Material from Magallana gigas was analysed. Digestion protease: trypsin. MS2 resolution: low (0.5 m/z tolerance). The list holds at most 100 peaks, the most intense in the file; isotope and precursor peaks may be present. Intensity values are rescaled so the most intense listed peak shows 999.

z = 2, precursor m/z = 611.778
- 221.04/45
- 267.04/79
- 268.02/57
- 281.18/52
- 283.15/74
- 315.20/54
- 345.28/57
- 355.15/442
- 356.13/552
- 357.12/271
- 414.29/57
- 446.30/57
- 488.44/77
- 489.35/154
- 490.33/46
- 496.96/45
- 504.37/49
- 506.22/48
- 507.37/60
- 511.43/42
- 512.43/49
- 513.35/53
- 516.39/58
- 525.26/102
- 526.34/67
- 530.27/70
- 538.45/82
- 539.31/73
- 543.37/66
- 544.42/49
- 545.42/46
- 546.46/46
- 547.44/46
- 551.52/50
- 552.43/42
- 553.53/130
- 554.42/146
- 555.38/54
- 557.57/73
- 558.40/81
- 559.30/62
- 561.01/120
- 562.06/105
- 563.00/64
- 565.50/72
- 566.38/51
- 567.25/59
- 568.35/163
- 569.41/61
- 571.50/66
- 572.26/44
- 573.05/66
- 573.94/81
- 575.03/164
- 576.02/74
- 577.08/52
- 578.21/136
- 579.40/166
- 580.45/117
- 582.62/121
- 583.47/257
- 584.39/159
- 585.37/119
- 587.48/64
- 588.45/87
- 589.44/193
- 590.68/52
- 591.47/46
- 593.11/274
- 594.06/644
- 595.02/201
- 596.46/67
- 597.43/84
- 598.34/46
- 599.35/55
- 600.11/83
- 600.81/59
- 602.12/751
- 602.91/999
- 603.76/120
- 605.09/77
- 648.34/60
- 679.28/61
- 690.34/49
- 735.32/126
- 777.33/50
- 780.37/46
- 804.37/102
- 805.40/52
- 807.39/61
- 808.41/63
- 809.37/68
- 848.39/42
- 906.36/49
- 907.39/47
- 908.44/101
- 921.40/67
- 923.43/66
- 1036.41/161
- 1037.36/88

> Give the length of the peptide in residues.
It contains 12 residues.

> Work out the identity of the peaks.
446.30 [y4], 561.01 [y5], 648.34 [y6], 735.32 [y7], 921.40 [y9], 1036.41 [y10], 568.35 [y11²⁺], 575.03 [b6], 777.33 [b8], 602.91 [precursor-H2O²⁺], 576.02 [b6 13C], 1037.36 [y10 13C]

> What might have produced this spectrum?
SVDDASSDTPTK (high, 99%)

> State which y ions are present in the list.
y4, y5, y6, y7, y9, y10 and y11.

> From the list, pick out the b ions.
b6 and b8.

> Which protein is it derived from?
Tudor domain-containing protein 1 (A0A8W8KQL6), residues 3096 to 3107 (shared; other genes: 1).